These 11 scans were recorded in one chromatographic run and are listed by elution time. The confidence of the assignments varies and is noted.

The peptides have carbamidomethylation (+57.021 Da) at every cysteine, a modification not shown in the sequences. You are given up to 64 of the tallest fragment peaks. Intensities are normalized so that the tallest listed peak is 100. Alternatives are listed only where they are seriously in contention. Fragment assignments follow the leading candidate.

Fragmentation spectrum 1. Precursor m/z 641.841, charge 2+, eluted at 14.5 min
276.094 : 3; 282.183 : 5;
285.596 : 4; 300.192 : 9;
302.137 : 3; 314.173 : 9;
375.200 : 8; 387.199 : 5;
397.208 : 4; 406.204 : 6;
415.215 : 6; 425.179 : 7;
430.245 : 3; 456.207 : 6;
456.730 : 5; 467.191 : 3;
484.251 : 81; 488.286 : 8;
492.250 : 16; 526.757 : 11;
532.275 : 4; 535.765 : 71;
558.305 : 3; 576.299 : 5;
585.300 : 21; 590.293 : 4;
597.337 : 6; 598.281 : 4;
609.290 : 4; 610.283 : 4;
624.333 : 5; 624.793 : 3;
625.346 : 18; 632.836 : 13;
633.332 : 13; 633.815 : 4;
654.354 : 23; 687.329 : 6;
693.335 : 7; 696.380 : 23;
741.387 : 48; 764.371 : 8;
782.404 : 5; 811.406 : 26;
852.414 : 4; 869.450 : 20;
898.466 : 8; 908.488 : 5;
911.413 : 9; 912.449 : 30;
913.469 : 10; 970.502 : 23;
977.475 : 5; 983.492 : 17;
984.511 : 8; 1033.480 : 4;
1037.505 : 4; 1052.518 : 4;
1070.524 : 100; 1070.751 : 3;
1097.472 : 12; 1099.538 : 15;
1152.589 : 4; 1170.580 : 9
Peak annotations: [(375.200, "y3 +EAR"), (488.286, "y4 +L"), (625.346, "y5 +H"), (696.380, "y6 +A"), (811.406, "y7 +D"), (406.204, "y7++"), (912.449, "y8 +T"), (456.730, "y8++"), (983.492, "y9 +A"), (492.250, "y9++"), (1070.524, "y10 +S"), (535.765, "y10++"), (585.300, "y11++ +V"), (300.192, "b3 +LVS"), (908.488, "b9"), (1052.518, "y10-H2O"), (526.757, "y10-H2O++"), (576.299, "y11-H2O++"), (282.183, "b3-H2O"), (632.836, "precursor-H2O++"), (633.332, "precursor-NH3++"), (314.173, "int. LEA"), (425.179, "int. TDAH")]
Best hit: LVSATDAHLEAR (very high, 99%)
Matched intensity: 52% | Order not fixed by the main ion series: E10-R12

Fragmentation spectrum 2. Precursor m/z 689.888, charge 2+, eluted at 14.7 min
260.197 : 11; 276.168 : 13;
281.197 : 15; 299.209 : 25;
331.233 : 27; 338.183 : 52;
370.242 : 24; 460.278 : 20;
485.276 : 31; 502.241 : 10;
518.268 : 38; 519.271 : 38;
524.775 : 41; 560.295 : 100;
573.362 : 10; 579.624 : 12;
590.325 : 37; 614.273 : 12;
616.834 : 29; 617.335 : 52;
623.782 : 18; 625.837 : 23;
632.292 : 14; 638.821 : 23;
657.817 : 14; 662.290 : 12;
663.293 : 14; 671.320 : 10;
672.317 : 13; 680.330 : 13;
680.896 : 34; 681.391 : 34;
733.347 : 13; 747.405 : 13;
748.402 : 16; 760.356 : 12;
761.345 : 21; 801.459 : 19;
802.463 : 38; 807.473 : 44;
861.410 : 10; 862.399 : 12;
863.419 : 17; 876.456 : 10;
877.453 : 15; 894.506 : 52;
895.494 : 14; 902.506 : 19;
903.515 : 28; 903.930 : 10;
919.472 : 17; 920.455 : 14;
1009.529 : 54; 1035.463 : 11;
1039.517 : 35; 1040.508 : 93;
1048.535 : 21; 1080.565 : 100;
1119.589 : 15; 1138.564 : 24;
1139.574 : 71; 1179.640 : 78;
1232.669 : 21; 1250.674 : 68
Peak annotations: [(260.197, "y2 +LK"), (331.233, "y3 +A"), (460.278, "y4 +E"), (573.362, "y5 +L"), (807.473, "y7 +PH"), (894.506, "y8 +S"), (1009.529, "y9 +D"), (1080.565, "y10 +A"), (1179.640, "y11 +V"), (590.325, "y11++"), (1250.674, "y12 +A"), (625.837, "y12++"), (299.209, "b3 +KAV"), (370.242, "b4 +A"), (485.276, "b5 +D"), (1048.535, "b10"), (524.775, "b10++"), (1119.589, "b11 +A"), (560.295, "b11++"), (1232.669, "b12 +L"), (616.834, "b12++"), (617.335, "y12-NH3++"), (281.197, "b3-H2O"), (680.896, "precursor-H2O++"), (681.391, "precursor-H2O++ isotope")]
Best hit: KAVADSPHLEALK (very high, 99%)
Matched intensity: 53% | Order not fixed by the main ion series: P7-H8

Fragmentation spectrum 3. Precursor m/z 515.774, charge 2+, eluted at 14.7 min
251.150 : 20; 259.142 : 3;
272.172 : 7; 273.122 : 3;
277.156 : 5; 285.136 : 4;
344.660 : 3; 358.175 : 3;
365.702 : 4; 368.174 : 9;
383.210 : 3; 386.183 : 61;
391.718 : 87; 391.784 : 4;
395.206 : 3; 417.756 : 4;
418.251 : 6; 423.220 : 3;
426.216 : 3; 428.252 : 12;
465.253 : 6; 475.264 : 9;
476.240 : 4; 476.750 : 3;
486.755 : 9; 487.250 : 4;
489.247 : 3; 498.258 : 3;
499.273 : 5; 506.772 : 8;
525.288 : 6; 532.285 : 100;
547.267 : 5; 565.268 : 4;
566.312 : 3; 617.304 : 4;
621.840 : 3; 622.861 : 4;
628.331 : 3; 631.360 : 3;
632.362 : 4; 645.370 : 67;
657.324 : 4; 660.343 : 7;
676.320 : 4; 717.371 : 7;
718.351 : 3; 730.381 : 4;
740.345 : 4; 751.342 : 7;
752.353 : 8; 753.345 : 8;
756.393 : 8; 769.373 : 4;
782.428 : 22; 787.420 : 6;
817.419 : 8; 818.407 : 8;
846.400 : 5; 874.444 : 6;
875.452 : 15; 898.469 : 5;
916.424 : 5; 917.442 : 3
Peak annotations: [(475.264, "y5"), (532.285, "y6 +G"), (645.370, "y7 +I"), (782.428, "y8 +H"), (391.718, "y8++"), (465.253, "y9++ +F"), (386.183, "b3 +TFH"), (259.142, "y2-NH3"), (368.174, "b3-H2O"), (506.772, "precursor-H2O++"), (251.150, "int. HI"), (285.136, "int. FH")]
Best hit: TFHIGGAATR (very high, 99%)
Matched intensity: 60% | Order not fixed by the main ion series: G6-R10

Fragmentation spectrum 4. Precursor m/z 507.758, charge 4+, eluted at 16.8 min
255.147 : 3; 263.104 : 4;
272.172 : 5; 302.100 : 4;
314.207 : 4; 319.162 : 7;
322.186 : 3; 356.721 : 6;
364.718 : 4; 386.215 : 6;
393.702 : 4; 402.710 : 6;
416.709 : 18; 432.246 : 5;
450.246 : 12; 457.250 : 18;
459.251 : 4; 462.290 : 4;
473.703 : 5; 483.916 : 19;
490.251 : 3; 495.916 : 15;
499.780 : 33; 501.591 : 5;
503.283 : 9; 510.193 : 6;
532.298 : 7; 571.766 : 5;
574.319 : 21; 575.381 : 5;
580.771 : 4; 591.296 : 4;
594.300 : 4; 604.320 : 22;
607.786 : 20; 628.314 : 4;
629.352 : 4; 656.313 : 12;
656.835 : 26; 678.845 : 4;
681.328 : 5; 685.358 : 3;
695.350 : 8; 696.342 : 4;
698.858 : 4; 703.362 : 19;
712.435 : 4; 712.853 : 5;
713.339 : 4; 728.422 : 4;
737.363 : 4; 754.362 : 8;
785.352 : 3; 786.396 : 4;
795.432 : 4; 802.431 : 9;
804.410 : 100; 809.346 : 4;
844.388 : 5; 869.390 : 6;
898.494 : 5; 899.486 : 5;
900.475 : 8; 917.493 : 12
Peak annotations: [(272.172, "y2 +PR"), (386.215, "y3 +N"), (457.250, "y4 +A"), (604.320, "y5 +F"), (607.786, "b10++"), (656.313, "b11++ +P"), (712.853, "b12++ +L"), (786.396, "b13++ +F"), (255.147, "y2-NH3")]
Best hit: LNEKREEEGEPLFANPR (high, 90%)
Matched intensity: 16% | Order not fixed by the main ion series: L1-E10, P16-R17
Looks chimeric with: AHGEDLGEHLTLTK [z=3] - y4 462.290, b5 510.193, y6 712.435, b8 809.346, y8 898.494

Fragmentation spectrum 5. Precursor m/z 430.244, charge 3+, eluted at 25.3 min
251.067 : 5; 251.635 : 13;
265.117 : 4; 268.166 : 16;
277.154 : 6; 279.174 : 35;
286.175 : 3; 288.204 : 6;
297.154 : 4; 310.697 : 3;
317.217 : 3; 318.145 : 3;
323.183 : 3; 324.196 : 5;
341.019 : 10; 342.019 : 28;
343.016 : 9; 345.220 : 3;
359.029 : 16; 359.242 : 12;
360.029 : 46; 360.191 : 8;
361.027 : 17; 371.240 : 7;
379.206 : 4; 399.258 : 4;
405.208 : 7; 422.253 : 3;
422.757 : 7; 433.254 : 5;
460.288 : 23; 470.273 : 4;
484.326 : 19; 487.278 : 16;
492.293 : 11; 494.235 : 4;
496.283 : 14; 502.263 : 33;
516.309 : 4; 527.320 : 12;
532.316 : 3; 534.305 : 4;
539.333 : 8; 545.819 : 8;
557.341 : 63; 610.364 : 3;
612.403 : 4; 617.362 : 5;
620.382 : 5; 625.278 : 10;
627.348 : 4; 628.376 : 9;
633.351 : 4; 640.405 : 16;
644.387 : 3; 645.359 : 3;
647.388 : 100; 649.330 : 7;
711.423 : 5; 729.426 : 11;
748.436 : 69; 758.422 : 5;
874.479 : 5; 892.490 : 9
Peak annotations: [(405.208, "y3 +TER"), (502.263, "y4 +P"), (251.635, "y4++"), (649.330, "y5 +F"), (527.320, "b5"), (640.405, "b6 +L")]
Best hit: KALDVLFPTER (moderate, 80%); or something else (very low, 20%)
Looks chimeric with: ATILYTAPTAIR [z=3] - b3 286.175, y2 288.204, y3 359.242, b4 399.258, y4 460.288, y5 557.341, y6 628.376, y7 729.426, y8 892.490

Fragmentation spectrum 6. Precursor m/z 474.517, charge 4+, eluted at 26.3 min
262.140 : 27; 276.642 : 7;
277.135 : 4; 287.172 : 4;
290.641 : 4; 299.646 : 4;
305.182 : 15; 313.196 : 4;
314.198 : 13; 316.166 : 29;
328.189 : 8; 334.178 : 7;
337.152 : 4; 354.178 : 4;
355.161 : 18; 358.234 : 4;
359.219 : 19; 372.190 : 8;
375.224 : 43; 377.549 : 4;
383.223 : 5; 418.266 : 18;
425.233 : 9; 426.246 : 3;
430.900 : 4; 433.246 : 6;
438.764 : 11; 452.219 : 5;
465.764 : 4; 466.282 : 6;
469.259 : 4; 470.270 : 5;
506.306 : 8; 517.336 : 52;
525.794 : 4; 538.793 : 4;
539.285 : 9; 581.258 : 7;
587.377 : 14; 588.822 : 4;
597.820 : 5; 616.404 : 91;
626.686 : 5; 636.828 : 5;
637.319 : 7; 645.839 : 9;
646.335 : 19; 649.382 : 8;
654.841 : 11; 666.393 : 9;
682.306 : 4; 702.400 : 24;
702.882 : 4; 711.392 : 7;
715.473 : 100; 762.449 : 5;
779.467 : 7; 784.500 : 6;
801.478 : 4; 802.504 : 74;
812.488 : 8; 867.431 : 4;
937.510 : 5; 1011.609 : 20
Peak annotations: [(262.140, "y2 +DK"), (375.224, "y3 +L"), (587.377, "y5 +LV"), (702.400, "y6 +D"), (801.478, "y7 +V"), (1011.609, "y9 +PL"), (506.306, "y9++"), (649.382, "y12++ +TGK"), (762.449, "y14++ +PE"), (372.190, "b3 +QKD"), (299.646, "b5++ +PE"), (654.841, "b12++"), (711.392, "b13++ +L"), (354.178, "b3-H2O"), (355.161, "b3-NH3"), (452.219, "b4-NH3"), (581.258, "b5-NH3"), (290.641, "b5-H2O++"), (682.306, "b6-NH3"), (867.431, "b8-NH3"), (538.793, "b10-H2O++"), (539.285, "b10-NH3++"), (588.822, "b11-NH3++"), (645.839, "b12-H2O++"), (646.335, "b12-NH3++"), (702.882, "b13-NH3++"), (287.172, "int. TGK"), (328.189, "int. LVD")]
Best hit: QKDPETGKPLVDLVLDK (very high, 99%)
Matched intensity: 34% | Order not fixed by the main ion series: Q1-D3, P4-E5, T6-K8, P9-L10, D16-K17
Looks chimeric with: FSVVVLSAK [z=2] - y3 305.182, b3 334.178, y4 418.266, b4 433.246, y5 517.336, y6 616.404, y7 715.473, y8 802.504

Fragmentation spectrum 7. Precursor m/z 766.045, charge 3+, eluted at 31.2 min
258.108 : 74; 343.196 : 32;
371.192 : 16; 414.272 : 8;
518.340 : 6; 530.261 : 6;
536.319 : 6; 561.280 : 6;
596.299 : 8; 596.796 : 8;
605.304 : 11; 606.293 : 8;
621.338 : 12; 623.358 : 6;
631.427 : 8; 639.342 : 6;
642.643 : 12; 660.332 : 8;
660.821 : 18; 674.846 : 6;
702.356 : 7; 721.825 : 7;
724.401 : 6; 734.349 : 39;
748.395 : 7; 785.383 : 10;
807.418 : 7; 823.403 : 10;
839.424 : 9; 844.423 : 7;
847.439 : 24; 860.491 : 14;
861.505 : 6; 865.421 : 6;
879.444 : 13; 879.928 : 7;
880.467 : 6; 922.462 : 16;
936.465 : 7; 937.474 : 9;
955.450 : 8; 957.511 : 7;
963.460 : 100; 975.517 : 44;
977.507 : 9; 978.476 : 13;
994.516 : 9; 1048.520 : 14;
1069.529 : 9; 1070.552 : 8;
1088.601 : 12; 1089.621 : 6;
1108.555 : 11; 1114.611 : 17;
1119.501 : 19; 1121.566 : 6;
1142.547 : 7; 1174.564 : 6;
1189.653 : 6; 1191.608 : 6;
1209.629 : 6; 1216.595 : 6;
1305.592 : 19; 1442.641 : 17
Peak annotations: [(660.332, "y6"), (1119.501, "y10"), (1305.592, "y11 +W"), (1442.641, "y12 +H"), (721.825, "y12++"), (963.460, "y17++"), (1048.520, "y19++ +GL"), (258.108, "b3 +AEG"), (371.192, "b4 +L"), (343.196, "a4"), (621.338, "int. PATTIH")]
Best hit: AEGLPATTIHWGTWDEIGGER (high, 90%)
Matched intensity: 38% | Order not fixed by the main ion series: A1-E2, P5-I9, G12-D15, E16-R21
Looks chimeric with: LAGGFQQYAQGQAMLGAAEGMAK [z=3] - y6 606.293, b7 702.356, y8 734.349, y9 847.439, b8 865.421, y10 978.476

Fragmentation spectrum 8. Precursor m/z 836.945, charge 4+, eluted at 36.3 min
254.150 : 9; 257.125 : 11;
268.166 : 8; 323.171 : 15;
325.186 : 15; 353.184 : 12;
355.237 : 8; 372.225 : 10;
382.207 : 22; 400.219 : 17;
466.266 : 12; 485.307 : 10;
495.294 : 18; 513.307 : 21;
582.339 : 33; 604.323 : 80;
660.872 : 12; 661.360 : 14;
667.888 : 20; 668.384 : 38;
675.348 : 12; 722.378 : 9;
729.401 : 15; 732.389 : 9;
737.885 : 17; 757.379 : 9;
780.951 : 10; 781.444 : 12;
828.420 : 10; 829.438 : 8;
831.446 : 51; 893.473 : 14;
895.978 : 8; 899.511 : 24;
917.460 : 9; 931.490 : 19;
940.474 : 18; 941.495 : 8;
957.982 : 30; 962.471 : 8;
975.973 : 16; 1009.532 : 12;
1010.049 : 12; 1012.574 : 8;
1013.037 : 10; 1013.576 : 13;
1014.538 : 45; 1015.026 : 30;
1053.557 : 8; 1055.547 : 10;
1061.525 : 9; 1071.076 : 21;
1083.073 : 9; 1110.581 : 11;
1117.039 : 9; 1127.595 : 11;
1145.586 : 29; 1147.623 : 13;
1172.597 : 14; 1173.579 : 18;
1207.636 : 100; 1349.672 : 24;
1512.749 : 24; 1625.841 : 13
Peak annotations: [(940.474, "y8"), (1053.557, "y9 +L"), (1110.581, "y10 +G"), (1207.636, "y11 +P"), (604.323, "y11++"), (660.872, "y12++ +L"), (400.219, "b5"), (513.307, "b6 +I"), (895.978, "b20++"), (931.490, "b21++ +A"), (1013.037, "b22++ +Y"), (1145.586, "y23-H2O++"), (254.150, "b3-H2O"), (325.186, "b4-H2O"), (382.207, "b5-H2O"), (495.294, "b6-H2O"), (372.225, "a5"), (485.307, "a6"), (257.125, "int. AGGA"), (268.166, "int. GIP")]
Best hit: LSAAGIPQVTVVHGSSTAGGAYLPGLSDYVVMVK (high, 90%)
Matched intensity: 38% | Order not fixed by the main ion series: L1-G5, P7-G20, S27-K34

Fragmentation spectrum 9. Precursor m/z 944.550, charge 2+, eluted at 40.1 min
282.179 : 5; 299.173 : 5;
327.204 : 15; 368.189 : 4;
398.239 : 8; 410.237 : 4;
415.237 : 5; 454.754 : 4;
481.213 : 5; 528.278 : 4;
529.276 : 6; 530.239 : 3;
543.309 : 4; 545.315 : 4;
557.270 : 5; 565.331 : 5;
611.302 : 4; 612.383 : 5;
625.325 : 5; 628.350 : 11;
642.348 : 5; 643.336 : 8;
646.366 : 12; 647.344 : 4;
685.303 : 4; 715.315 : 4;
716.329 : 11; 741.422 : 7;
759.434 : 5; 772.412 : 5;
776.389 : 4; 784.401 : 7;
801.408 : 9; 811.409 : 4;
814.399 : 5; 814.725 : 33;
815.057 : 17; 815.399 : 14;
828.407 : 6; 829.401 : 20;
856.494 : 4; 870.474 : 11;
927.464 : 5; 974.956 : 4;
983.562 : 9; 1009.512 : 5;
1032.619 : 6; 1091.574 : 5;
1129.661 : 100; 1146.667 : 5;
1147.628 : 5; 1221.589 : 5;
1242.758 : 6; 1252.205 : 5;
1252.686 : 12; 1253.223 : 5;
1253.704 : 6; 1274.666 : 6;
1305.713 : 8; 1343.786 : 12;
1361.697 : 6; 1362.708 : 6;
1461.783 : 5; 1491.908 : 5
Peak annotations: [(1032.619, "y10"), (1129.661, "y11 +P"), (565.331, "y11++"), (1242.758, "y12 +L"), (1343.786, "y13 +T"), (327.204, "b3 +VNI"), (398.239, "b4 +A"), (545.315, "b5 +F"), (646.366, "b6 +T"), (759.434, "b7 +L"), (856.494, "b8 +P"), (528.278, "b5-NH3"), (628.350, "b6-H2O"), (741.422, "b7-H2O"), (299.173, "int. NIA"), (557.270, "int. PPGAYA")]
Best hit: VNIAFTLPPGAYATLVIK (high, 90%)
Matched intensity: 39% | Order not fixed by the main ion series: V1-I3, P9-K18

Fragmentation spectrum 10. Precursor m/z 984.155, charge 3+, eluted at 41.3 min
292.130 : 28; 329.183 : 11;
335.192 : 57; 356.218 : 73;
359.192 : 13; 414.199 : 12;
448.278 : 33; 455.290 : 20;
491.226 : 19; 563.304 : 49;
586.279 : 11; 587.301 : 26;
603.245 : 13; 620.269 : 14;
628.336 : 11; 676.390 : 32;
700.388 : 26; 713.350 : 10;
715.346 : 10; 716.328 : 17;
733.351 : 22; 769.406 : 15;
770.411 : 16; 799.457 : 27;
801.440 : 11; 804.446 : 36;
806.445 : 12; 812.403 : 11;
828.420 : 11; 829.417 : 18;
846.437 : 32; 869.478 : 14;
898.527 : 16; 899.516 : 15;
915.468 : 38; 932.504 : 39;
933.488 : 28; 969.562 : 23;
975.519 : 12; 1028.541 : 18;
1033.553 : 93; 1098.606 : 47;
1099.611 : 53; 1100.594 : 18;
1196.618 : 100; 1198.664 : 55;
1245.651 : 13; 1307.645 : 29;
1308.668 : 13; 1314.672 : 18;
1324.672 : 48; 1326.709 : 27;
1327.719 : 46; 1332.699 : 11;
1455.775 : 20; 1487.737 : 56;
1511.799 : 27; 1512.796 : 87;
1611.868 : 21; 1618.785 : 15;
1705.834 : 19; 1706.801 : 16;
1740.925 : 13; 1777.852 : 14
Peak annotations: [(335.192, "y3 +TSK"), (448.278, "y4 +L"), (563.304, "y5 +D"), (676.390, "y6 +L"), (804.446, "y7 +Q"), (932.504, "y8 +Q"), (1033.553, "y9 +T"), (1196.618, "y10 +Y"), (1324.672, "y11 +Q"), (1487.737, "y12 +Y"), (1618.785, "y13 +M"), (491.226, "b5"), (620.269, "b6 +E"), (733.351, "b7 +L"), (846.437, "b8 +L"), (1245.651, "b12"), (1307.645, "y11-NH3"), (603.245, "b6-NH3"), (715.346, "b7-H2O"), (716.328, "b7-NH3"), (828.420, "b8-H2O"), (829.417, "b8-NH3"), (915.468, "b9-H2O"), (1028.541, "b10-H2O"), (1314.672, "b13-H2O"), (292.130, "int. YQ"), (329.183, "int. SLQ")]
Best hit: AFSNAELLSLQASMYQYTQQLDLTSK (very high, 99%)
Matched intensity: 49% | Order not fixed by the main ion series: A1-A5, S9-A12, T24-K26
Looks chimeric with: ILEVGQEVEAVVLDIDPK [z=2] - b3 356.218, y3 359.192, b4 455.290, y5 587.301, y6 700.388, b7 769.406, y7 799.457, y8 898.527, y9 969.562, y10 1098.606, y12 1326.709, y14 1511.799

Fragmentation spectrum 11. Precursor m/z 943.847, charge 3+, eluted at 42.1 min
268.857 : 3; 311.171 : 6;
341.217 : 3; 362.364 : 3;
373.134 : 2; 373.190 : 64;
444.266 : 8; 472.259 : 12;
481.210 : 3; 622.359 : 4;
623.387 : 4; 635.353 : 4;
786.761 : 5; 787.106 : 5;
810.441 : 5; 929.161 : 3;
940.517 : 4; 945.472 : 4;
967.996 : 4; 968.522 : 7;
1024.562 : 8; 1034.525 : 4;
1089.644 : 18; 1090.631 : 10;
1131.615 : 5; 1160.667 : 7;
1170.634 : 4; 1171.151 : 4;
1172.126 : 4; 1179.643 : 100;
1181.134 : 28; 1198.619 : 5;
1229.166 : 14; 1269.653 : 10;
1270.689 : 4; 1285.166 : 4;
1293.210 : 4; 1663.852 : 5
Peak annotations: [(622.359, "y6"), (1089.644, "y11"), (1160.667, "y12 +A"), (1663.852, "y16"), (1024.562, "y20++"), (1179.643, "y23++ +PNV"), (1229.166, "y24++ +V"), (1293.210, "y25++ +Q"), (373.190, "b3 +MLQ"), (472.259, "b4 +V"), (1170.634, "y23-H2O++"), (1269.653, "b24-NH3++"), (444.266, "a4"), (311.171, "int. VPN"), (341.217, "int. LQV")]
Best hit: MLQVPNVLGTIDEMKAPGTLVFTVAGK (high, 90%)
Matched intensity: 68% | Order not fixed by the main ion series: M1-L2, P5-V7, L8-I11, D12-K15, P17-V21, F22-K27

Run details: Sample origin: Myxococcus xanthus DK 1622. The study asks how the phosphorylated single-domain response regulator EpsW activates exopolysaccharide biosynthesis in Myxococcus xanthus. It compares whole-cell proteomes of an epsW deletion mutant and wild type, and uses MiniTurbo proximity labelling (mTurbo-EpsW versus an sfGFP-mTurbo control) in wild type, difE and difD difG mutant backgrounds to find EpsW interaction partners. The peptides come from proteins digested with trypsin. Setup: Orbitrap Exploris 480, HCD.